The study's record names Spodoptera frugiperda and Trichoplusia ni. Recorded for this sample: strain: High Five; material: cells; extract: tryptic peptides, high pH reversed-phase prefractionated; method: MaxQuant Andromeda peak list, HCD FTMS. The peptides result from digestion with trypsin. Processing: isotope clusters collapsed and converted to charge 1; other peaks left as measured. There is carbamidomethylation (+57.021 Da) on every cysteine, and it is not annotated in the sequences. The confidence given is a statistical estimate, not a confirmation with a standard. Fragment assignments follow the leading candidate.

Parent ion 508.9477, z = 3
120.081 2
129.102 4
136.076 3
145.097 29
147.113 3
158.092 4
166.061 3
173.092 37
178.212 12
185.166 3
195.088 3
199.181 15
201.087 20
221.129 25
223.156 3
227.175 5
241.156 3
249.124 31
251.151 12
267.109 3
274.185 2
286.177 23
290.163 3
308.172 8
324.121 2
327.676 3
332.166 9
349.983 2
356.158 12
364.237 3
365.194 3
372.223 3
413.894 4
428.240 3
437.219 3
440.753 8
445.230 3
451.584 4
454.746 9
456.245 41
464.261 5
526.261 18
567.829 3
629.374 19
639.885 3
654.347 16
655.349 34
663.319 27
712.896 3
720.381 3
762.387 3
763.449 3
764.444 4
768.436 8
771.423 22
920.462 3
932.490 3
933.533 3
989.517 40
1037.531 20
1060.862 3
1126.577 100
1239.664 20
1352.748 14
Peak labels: y3 +HEA (356.16), y5 +GL (526.26), y6 +H (663.32), y6++ (332.17), y7 +V (762.39), y9 +GL (932.49), y10 +G (989.52), y11 +H (1126.58), y12 +I (1239.66), y12+++ (413.89), y13 +L (1352.75), y13+++ (451.58), b2 +TA (173.09), b3 +L (286.18), b8 (763.45), y2-H2O (201.09), a2 (145.10), internal-HG (195.09), internal-LI-CO (199.18), internal-IH-CO (223.16), internal-LI (227.18), internal-IH (251.15), internal-HE (267.11), internal-IHG (308.17), internal-LIH (364.24), internal-IHGG (365.19), internal-HGLH (445.23)
Top hit: TALIHGGLVHGLHEA
Assignment confidence: 0.99
Mods: none
Elemental formula: C68H109N21O19
Precursor mass error: +0.3 ppm
Precursor neutral mass: 1523.821 Da